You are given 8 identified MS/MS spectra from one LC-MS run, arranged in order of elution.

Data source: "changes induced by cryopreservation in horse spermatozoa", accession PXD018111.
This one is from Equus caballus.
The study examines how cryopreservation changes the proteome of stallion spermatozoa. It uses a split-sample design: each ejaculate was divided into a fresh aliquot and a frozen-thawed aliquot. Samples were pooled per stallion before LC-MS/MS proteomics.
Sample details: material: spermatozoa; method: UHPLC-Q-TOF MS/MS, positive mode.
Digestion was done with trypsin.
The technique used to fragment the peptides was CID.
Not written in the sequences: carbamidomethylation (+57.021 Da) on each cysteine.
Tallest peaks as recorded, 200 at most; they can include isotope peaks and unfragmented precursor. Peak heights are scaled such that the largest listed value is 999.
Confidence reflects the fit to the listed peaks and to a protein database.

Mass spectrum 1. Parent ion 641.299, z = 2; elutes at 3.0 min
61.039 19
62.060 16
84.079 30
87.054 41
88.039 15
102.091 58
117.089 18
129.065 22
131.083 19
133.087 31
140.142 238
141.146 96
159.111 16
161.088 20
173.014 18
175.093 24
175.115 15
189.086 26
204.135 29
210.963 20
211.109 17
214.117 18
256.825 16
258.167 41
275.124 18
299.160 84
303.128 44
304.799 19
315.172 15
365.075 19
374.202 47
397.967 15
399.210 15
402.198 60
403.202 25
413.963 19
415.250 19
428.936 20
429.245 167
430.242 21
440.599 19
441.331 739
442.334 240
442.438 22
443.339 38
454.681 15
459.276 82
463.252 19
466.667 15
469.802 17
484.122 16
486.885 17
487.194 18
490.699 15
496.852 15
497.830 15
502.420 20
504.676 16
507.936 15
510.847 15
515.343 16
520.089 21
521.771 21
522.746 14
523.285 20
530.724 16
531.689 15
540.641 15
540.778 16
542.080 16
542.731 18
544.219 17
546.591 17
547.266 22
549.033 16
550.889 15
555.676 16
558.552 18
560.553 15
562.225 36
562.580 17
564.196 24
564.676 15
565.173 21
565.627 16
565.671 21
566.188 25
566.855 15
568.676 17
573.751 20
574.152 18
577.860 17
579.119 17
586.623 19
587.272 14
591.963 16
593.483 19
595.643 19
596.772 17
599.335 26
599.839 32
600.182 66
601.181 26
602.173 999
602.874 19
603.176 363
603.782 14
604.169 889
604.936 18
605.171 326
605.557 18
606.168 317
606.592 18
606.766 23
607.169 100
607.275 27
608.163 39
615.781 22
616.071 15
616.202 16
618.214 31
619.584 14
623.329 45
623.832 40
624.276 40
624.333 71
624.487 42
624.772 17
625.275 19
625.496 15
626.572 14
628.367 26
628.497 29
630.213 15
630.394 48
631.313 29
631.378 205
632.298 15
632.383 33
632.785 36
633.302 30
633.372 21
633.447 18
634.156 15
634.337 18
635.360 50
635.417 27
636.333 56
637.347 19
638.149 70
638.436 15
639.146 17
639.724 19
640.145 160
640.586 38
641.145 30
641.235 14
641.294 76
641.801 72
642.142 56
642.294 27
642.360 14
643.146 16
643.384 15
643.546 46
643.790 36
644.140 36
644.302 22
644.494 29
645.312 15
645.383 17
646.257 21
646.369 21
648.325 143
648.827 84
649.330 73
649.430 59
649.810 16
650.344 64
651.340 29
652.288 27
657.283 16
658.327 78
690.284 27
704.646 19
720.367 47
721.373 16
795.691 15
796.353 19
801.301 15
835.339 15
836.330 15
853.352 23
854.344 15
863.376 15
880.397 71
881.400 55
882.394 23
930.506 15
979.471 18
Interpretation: STNVCAGYPQGK
Conf.: fairly high
Modifications: only the fixed ones
Theoretical neutral mass: 1280.5819 Da
Order not shown by the fragments: S1-T2, A6-G7, P9-Q10, G11-K12
Identified fragments: 429.245 (y4), 641.294 (parent 2+), 641.801 (parent 2+ M+1), 880.397 (y8), 402.198 (b4), 881.400 (y8 M+1), 720.367 (y7), 374.202 (a4), 303.128 (b3), 87.054 (imm(N)), 632.785 (parent-NH3 2+), 562.225 (b5), 204.135 (y2), 690.284 (b7), 189.086 (b2), 403.202 (b4 M+1), 853.352 (b8), 547.266 (y10 2+), 979.471 (y9), 544.219 (b5-H2O), 721.373 (y7 M+1), 632.298 (parent-H2O 2+), 863.376 (y8-NH3), 835.339 (b8-H2O), 836.330 (b8-NH3), 315.172 (y3-NH3)

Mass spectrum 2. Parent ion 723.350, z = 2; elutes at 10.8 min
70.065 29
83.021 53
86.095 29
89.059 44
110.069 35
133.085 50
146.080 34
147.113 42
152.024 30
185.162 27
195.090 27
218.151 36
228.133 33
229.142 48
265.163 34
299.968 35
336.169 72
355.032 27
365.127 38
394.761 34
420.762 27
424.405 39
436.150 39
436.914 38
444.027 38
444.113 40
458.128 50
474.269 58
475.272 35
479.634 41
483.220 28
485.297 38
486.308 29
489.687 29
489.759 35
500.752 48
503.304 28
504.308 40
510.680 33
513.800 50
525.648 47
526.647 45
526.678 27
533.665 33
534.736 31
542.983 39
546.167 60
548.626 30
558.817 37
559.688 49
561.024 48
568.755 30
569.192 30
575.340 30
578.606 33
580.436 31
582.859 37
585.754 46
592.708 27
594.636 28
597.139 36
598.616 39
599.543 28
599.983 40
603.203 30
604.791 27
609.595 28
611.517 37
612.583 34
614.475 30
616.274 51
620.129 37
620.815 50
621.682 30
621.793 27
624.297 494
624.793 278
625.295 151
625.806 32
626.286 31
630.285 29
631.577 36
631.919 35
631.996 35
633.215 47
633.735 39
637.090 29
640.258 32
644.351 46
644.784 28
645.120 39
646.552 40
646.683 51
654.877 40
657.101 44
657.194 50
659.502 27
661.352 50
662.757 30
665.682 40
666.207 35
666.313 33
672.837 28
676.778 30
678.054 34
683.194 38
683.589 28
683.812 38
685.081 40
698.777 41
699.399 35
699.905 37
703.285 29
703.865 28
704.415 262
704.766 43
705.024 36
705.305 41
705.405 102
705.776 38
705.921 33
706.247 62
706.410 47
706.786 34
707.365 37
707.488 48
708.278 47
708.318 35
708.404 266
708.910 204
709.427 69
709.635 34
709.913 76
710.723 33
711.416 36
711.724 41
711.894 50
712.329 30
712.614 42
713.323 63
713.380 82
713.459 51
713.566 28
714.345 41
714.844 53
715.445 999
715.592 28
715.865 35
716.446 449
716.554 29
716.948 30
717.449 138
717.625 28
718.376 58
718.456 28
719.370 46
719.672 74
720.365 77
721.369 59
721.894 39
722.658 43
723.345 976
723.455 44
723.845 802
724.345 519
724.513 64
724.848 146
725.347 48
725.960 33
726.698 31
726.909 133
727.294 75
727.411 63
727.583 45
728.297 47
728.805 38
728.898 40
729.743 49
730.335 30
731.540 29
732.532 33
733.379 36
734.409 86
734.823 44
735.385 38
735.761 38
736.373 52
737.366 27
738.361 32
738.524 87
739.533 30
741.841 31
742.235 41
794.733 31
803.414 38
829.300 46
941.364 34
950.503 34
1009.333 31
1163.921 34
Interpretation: TPHCFLTDQGAAK
Conf.: fairly high
Modifications: only the fixed ones
Theoretical neutral mass: 1444.6769 Da
Order not shown by the fragments: T1-P2, F5-D8, Q9-A11
Identified fragments: 723.345 (parent 2+), 723.845 (parent 2+ M+1), 724.345 (parent 2+ M+2), 624.297 (y11 2+), 624.793 (y11 2+ M+1), 625.295 (y11 2+ M+2), 724.848 (parent 2+ M+3), 336.169 (b3), 474.269 (y5), 714.844 (parent-NH3 2+), 147.113 (y1), 714.345 (parent-H2O 2+), 218.151 (y2), 110.069 (imm(H)), 475.272 (y5 M+1), 950.503 (y9), 86.095 (imm(L/I)), 70.065 (imm(P))

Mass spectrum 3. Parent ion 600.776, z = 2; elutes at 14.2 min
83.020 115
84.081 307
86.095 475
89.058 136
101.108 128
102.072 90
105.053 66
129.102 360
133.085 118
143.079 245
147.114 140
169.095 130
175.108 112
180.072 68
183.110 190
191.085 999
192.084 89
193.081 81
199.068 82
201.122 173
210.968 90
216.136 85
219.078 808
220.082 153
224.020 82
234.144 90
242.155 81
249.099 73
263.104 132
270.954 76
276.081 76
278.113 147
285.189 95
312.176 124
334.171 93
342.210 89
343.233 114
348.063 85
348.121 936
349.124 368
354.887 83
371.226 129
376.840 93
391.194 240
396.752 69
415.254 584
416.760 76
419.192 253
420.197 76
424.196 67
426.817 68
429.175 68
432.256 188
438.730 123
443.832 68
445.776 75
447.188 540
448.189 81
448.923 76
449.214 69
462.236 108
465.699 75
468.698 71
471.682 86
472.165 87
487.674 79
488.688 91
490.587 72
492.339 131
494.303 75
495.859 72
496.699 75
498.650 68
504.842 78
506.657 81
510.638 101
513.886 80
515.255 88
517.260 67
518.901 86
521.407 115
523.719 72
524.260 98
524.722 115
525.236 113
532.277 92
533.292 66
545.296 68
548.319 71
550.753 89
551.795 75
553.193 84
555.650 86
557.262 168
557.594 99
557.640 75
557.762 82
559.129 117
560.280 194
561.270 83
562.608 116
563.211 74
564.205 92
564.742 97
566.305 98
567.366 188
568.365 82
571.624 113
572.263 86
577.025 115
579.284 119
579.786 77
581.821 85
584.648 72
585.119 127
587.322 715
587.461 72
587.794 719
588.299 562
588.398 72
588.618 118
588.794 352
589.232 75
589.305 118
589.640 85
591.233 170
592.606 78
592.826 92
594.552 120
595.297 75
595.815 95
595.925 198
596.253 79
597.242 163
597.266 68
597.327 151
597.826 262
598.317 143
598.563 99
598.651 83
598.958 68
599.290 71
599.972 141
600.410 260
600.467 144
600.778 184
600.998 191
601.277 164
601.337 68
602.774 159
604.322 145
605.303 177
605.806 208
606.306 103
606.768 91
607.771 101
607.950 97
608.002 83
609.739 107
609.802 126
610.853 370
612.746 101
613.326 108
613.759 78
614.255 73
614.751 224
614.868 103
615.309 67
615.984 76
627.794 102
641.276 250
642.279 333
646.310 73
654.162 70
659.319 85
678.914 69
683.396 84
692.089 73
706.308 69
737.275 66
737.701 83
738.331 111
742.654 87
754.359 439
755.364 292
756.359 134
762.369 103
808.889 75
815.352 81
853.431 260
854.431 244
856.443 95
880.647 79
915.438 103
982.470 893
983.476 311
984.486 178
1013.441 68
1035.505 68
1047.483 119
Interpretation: SMEVISDYEK
Conf.: high
Modifications: none
Theoretical neutral mass: 1199.5380 Da
Order not shown by the fragments: S6-E9
Identified fragments: 191.085 (a2), 348.121 (b3), 982.470 (y8), 219.078 (b2), 447.188 (b4), 86.095 (imm(L/I)), 754.359 (y6), 349.124 (b3 M+1), 129.102 (y1-H2O), 983.476 (y8 M+1), 84.081 (imm(K-NH3)), 755.364 (y6 M+1), 853.431 (y7), 419.192 (a4), 641.276 (y5), 854.431 (y7 M+1), 560.280 (b5), 600.778 (parent 2+), 984.486 (y8 M+2), 557.262 (y9 2+), 601.277 (parent 2+ M+1), 220.082 (b2 M+1), 147.114 (y1), 101.108 (imm(K)), 532.277 (a5), 557.762 (y9 2+ M+1), 448.189 (b4 M+1), 420.197 (a4 M+1), 429.175 (b4-H2O)

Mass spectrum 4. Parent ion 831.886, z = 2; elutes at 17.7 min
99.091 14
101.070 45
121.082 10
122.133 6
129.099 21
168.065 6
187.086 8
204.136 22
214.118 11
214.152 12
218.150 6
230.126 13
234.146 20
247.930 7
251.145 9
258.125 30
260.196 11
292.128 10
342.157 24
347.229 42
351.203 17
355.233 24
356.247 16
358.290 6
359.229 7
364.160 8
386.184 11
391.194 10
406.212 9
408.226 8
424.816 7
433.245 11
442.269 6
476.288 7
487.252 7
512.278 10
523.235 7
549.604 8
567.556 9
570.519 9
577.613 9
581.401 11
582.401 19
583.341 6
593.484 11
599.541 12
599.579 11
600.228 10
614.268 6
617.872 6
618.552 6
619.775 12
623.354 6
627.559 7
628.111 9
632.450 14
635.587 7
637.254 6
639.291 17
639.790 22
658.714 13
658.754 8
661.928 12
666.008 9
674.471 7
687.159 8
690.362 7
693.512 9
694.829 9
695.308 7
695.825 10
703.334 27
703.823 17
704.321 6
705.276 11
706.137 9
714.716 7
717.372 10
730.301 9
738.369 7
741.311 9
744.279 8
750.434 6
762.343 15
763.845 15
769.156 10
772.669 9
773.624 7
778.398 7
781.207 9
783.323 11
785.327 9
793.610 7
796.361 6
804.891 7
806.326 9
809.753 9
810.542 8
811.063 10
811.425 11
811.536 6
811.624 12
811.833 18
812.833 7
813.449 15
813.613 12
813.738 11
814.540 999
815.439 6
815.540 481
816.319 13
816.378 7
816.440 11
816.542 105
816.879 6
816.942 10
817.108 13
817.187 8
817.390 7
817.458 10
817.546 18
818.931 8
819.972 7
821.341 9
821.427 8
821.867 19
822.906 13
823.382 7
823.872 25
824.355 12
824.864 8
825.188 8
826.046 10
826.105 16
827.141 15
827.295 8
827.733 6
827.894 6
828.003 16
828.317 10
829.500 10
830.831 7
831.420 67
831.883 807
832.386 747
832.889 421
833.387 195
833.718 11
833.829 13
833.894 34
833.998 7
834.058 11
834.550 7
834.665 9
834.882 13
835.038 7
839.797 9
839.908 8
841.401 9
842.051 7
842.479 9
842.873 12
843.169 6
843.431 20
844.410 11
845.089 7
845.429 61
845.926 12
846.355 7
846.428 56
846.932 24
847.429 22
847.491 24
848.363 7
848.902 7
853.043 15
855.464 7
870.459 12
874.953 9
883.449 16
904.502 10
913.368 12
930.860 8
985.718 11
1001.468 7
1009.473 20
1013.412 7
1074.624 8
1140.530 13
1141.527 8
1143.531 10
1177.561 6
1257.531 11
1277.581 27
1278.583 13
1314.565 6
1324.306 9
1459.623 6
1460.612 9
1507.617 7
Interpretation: AWQHMEEETLGFGK
Conf.: fairly high
Modifications: none
Theoretical neutral mass: 1661.7508 Da
Order not shown by the fragments: E7-L10, G13-K14
Identified fragments: 831.883 (parent 2+), 832.386 (parent 2+ M+1), 832.889 (parent 2+ M+2), 833.387 (parent 2+ M+3), 101.070 (imm(Q)), 258.125 (b2), 1277.581 (y11), 703.334 (y12 2+), 639.790 (y11 2+ M+1), 204.136 (y2), 1009.473 (y9), 351.203 (y3), 639.291 (y11 2+), 1140.530 (y10), 230.126 (a2), 1278.583 (y11 M+1), 619.775 (b10-NH3 2+), 386.184 (b3), 783.323 (b6), 391.194 (y4-NH3), 408.226 (y4), 1141.527 (y10 M+1), 523.235 (b4), 823.382 (parent-NH3 2+), 637.254 (b5-NH3), 1459.623 (b12), 796.361 (y13 2+)

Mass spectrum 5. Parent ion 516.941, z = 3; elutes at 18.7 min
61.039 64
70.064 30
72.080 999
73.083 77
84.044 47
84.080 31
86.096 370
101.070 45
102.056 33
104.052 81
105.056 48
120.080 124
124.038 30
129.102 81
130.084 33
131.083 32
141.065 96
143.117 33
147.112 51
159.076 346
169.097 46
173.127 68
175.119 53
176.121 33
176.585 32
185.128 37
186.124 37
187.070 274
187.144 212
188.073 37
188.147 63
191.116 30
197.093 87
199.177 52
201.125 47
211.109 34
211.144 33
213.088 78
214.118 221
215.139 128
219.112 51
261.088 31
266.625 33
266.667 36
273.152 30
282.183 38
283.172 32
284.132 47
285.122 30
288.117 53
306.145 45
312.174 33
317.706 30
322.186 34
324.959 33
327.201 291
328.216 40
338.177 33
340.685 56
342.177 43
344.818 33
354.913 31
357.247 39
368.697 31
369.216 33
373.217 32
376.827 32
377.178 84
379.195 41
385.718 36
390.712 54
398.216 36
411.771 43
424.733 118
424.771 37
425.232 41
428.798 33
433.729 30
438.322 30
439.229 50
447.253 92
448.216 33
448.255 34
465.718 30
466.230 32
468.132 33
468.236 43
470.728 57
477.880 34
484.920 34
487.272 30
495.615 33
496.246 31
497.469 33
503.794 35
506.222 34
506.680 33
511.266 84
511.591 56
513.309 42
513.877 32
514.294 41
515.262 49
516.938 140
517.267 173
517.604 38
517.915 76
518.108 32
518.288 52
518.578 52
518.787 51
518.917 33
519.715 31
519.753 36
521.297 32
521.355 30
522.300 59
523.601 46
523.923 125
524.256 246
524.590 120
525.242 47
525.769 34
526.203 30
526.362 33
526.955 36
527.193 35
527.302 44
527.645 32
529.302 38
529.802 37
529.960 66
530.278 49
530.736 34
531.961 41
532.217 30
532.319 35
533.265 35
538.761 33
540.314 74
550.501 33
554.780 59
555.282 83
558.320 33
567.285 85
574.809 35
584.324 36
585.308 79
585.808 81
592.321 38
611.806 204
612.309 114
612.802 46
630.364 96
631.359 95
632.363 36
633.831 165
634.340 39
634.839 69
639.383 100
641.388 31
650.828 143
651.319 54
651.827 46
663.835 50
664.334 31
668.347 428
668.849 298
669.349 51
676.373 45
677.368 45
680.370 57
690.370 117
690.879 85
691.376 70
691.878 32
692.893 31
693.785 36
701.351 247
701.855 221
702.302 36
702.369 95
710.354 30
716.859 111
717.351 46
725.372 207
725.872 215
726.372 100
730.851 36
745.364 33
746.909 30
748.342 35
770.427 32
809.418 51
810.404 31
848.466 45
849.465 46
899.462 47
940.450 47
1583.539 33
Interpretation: VNLNSEEEALFRK
Conf.: fairly high
Modifications: none
Theoretical neutral mass: 1547.7944 Da
Order not shown by the fragments: L10-R12
Identified fragments: 72.080 (imm(V)), 668.347 (y11 2+), 86.096 (imm(L/I)), 668.849 (y11 2+ M+1), 327.201 (b3), 214.118 (b2), 725.872 (y12 2+ M+1), 725.372 (y12 2+), 611.806 (y10 2+), 516.938 (parent 3+), 120.080 (imm(F)), 612.309 (y10 2+ M+1), 716.859 (y12-NH3 2+), 726.372 (y12 2+ M+2), 197.093 (b2-NH3), 511.266 (y8 2+), 129.102 (y1-H2O), 73.083 (imm(V) M+1), 554.780 (y9 2+), 147.112 (y1), 669.349 (y11 2+ M+2), 84.044 (imm(E-H2O)), 342.177 (int. NLN), 282.183 (y4 2+), 186.124 (a2), 102.056 (imm(E)), 130.084 (y1-NH3), 373.217 (y6-H2O 2+), 84.080 (imm(K-NH3)), 317.706 (y5 2+)

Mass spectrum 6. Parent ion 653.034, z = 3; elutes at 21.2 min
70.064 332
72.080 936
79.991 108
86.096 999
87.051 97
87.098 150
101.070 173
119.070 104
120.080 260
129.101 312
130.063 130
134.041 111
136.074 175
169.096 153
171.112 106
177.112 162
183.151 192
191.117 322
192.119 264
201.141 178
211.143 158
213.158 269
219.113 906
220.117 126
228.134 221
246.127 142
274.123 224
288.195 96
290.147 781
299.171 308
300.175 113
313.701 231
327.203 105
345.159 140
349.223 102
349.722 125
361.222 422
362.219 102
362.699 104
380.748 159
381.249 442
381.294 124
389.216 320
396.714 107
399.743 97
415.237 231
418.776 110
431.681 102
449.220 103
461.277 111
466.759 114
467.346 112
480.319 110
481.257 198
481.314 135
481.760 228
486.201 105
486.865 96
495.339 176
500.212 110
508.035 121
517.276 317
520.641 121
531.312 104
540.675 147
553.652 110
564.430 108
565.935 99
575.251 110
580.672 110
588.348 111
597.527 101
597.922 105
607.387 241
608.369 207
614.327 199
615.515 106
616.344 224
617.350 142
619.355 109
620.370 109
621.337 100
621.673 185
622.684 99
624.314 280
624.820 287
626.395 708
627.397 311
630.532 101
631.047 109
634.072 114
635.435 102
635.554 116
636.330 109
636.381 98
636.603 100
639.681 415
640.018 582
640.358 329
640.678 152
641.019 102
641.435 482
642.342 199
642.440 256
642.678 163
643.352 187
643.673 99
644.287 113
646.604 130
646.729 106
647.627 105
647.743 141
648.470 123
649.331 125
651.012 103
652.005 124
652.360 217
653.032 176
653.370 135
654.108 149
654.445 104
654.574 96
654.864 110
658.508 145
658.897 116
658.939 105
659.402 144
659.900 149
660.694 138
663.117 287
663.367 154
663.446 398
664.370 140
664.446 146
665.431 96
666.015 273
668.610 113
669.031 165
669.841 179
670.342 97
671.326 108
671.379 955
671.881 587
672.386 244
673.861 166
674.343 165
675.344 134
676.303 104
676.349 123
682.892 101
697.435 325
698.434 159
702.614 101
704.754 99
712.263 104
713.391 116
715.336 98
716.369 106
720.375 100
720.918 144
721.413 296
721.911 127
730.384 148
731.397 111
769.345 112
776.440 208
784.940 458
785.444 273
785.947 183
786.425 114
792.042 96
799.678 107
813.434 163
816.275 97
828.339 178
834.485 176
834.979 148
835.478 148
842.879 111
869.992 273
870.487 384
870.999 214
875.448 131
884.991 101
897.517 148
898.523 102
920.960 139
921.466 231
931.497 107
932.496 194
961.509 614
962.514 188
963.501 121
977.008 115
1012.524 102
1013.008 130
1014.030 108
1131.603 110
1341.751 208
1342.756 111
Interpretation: FAAVQVPIAVPADQKFQK
Conf.: fairly high
Modifications: none
Theoretical neutral mass: 1956.0833 Da
Order not shown by the fragments: F1-A2, P11-K18
Identified fragments: 86.096 (imm(L/I)), 671.379 (y12 2+), 72.080 (imm(V)), 219.113 (b2), 290.147 (b3), 961.509 (y8), 671.881 (y12 2+ M+1), 784.940 (y14 2+), 381.249 (int. VPIA), 361.222 (a4), 870.487 (y16 2+ M+1), 70.064 (imm(P)), 191.117 (a2), 389.216 (b4), 517.276 (b5), 129.101 (y1-H2O), 299.171 (int. AVQ), 869.992 (y16 2+), 785.444 (y14 2+ M+1), 120.080 (imm(F)), 672.386 (y12 2+ M+2), 481.760 (y8 2+ M+1), 616.344 (b6), 1341.751 (y12), 481.257 (y8 2+), 962.514 (y8 M+1), 785.947 (y14 2+ M+2), 653.032 (parent 3+), 101.070 (imm(Q)), 87.098 (imm(L/I) M+1), 897.517 (b9), 720.918 (y13 2+), 617.350 (b6 M+1), 653.370 (parent 3+ M+1), 220.117 (b2 M+1), 713.391 (b7), 300.175 (int. AVQ M+1), 588.348 (a6), 1342.756 (y12 M+1), 1131.603 (y10), 327.203 (int. VQV), 898.523 (b9 M+1)

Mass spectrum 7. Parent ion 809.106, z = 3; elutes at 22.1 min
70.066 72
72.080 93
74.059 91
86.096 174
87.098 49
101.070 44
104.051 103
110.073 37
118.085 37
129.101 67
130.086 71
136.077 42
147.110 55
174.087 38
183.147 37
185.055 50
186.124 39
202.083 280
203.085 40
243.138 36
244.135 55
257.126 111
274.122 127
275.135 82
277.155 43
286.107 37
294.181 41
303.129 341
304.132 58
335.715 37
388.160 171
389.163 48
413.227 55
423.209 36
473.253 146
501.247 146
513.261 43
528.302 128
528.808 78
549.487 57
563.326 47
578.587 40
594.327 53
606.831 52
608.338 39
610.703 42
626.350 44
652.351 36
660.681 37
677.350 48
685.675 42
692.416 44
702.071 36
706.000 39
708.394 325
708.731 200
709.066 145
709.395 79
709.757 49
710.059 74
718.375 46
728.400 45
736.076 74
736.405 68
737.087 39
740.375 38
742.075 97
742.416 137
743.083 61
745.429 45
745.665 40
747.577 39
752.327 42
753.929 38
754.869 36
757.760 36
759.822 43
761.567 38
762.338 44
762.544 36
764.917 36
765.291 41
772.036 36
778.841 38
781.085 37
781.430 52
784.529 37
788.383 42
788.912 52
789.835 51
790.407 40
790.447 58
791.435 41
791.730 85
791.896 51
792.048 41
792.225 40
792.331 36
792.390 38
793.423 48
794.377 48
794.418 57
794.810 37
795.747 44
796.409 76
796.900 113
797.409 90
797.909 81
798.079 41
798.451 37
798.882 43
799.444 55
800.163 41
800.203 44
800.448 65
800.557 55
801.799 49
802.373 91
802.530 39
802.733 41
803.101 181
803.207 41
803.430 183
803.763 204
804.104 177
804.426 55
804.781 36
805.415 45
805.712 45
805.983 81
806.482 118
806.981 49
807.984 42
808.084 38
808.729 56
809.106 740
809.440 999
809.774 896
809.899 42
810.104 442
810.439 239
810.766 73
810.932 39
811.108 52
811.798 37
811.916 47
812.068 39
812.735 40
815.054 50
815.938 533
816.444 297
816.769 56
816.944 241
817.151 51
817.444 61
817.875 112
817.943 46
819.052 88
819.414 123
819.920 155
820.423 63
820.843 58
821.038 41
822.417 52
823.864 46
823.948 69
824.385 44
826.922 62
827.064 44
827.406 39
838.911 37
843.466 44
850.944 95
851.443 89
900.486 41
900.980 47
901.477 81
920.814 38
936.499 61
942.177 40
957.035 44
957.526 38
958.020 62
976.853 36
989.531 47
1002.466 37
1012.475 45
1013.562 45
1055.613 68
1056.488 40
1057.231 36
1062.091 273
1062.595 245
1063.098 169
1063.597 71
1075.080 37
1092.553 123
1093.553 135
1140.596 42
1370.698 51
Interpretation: SNTPILVDGKDVMPEVNKVLEK
Conf.: fairly high
Modifications: none
Theoretical neutral mass: 2424.2934 Da
Order not shown by the fragments: S1-N2, K10-D11, V12-M13, P14-E21
Identified fragments: 809.440 (parent 3+ M+1), 809.774 (parent 3+ M+2), 809.106 (parent 3+), 810.104 (parent 3+ M+3), 303.129 (b3), 708.394 (b7-NH3), 202.083 (b2), 1062.091 (y19 2+), 1062.595 (y19 2+ M+1), 803.763 (parent-H2O 3+ M+2), 803.430 (parent-H2O 3+ M+1), 803.101 (parent-H2O 3+), 804.104 (parent-H2O 3+ M+3), 86.096 (imm(L/I)), 1063.098 (y19 2+ M+2), 742.416 (y20 3+ M+1), 528.302 (y9 2+), 104.051 (imm(M)), 742.075 (y20 3+), 850.944 (y15 2+), 72.080 (imm(V)), 74.059 (y1 2+), 851.443 (y15 2+ M+1), 275.135 (a3), 901.477 (y16 2+ M+2), 709.395 (b7-NH3 M+1), 528.808 (y9 2+ M+1), 70.066 (imm(P)), 130.086 (y1-NH3), 1063.597 (y19 2+ M+3), 1055.613 (y9), 129.101 (y1-H2O), 304.132 (b3 M+1), 147.110 (y1), 822.417 (b8-H2O), 1370.698 (b13), 185.055 (b2-NH3), 793.423 (y14 2+), 677.350 (b13-NH3 2+), 900.980 (y16 2+ M+1), 1013.562 (y18 2+), 957.035 (y17 2+), 626.350 (b6), 513.261 (b5), 1140.596 (b11), 900.486 (y16 2+), 203.085 (b2 M+1), 608.338 (b6-H2O), 174.087 (a2), 286.107 (b3-NH3), 764.917 (y13 2+)

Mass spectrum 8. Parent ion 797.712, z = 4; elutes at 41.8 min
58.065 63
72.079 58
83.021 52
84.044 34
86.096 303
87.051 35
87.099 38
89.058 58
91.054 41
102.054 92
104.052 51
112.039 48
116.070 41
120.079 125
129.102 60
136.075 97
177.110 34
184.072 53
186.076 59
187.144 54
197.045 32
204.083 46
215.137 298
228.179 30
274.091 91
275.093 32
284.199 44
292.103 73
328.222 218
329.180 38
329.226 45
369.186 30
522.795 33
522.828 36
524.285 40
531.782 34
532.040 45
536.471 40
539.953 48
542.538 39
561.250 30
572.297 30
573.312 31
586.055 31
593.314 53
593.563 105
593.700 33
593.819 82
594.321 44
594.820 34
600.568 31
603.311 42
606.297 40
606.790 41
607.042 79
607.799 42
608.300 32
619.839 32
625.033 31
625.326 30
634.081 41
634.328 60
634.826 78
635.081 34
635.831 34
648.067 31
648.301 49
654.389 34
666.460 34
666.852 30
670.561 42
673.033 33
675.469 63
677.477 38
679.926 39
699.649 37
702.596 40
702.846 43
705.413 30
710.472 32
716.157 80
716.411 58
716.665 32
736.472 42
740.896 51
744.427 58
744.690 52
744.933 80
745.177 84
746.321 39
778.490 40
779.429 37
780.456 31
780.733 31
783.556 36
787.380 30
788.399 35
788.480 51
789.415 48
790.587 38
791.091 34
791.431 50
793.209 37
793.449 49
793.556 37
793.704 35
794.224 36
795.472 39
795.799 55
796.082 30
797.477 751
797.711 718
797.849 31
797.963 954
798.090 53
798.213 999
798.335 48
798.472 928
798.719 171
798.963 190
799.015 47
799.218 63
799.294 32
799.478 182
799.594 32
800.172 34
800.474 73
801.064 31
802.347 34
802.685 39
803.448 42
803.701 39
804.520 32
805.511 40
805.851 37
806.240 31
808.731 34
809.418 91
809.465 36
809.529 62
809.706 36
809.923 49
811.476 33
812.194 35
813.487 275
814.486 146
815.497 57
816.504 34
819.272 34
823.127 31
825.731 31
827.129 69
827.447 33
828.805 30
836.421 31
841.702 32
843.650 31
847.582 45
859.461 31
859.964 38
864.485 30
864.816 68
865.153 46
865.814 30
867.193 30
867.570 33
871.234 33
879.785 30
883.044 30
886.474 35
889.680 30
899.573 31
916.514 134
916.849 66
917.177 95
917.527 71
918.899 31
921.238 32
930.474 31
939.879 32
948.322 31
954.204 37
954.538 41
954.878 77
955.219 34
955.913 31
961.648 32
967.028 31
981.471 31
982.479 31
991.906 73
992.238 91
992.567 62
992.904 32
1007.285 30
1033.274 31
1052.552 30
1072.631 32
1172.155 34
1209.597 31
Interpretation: TLLLGVLHVLDALLVHIEGHLQSLATQQR
Conf.: fairly high
Modifications: none
Theoretical neutral mass: 3186.8241 Da
Order not shown by the fragments: T1-L2, G5-V6, H8-L13, I17-E18, G19-H20, L21-Q22, A25-R29
Identified fragments: 798.213 (parent 4+ M+2), 797.963 (parent 4+ M+1), 797.711 (parent 4+), 86.096 (imm(L/I)), 215.137 (b2), 328.222 (b3), 916.514 (y25 3+), 917.177 (y25 3+ M+2), 102.054 (imm(E)), 992.238 (y27 3+ M+1), 809.418 (y14 2+), 954.878 (y26 3+ M+2), 991.906 (y27 3+), 864.816 (y23 3+ M+1), 916.849 (y25 3+ M+1), 992.567 (y27 3+ M+2), 716.411 (y6), 72.079 (imm(V)), 187.144 (a2), 740.896 (y13 2+), 793.449 (parent-NH3 4+), 539.953 (y14 3+), 865.153 (y23 3+ M+2), 329.226 (b3 M+1), 284.199 (int. LLG), 803.448 (y7), 736.472 (b14 2+), 603.311 (y5), 954.538 (y26 3+ M+1), 679.926 (b13 2+), 87.099 (imm(L/I) M+1), 329.180 (int. LQS), 954.204 (y26 3+), 793.209 (parent-H2O 4+), 793.704 (parent-NH3 4+ M+1), 84.044 (imm(E-H2O)), 955.219 (y26 3+ M+3), 522.795 (y9 2+), 992.904 (y27 3+ M+3), 710.472 (b7), 1072.631 (b20 2+), 619.839 (y11 2+), 864.485 (y23 3+)